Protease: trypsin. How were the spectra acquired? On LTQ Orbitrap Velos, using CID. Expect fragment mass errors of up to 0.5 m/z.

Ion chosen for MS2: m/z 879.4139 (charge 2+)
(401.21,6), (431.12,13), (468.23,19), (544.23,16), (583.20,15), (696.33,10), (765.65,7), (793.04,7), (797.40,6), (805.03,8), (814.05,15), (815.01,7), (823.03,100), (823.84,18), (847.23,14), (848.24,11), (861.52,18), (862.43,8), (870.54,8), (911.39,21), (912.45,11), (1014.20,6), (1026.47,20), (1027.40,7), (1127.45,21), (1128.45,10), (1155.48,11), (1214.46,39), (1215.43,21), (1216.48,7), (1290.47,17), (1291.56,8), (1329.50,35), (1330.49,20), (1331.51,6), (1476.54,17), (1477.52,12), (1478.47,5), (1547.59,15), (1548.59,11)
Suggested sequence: LPAFDSTDNTLDSSFK
Confidence: 99%
Modifications: none
Chemical formula: C77H116N18O29
Explained intensity: 77%
Bond coverage: 12 of 15
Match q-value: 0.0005
Precursor neutral mass: 1756.813 Da
Peak annotations: y4+ 468.23 | y5+ 583.20 | y6+ 696.33 | y7+ 797.40 | y8+ 911.39 | y9+ 1026.47 | y10+ 1127.45 | y11+ 1214.46 | y12+ 1329.50 | y13+ 1476.54 | y14+ 1547.59 | y15++ 823.03 | b5+ 544.23 | b8+ 847.23 | b12+ 1290.47 | a4+ 401.21 | p-H2O++ 870.54 | y8+ isotope 912.45 | y9+ isotope 1027.40 | y10+ isotope 1128.45 | y11+ isotope 1215.43 | b12+ isotope 1291.56 | y12+ isotope 1330.49 | y13+ isotope 1477.52 | y14+ isotope 1548.59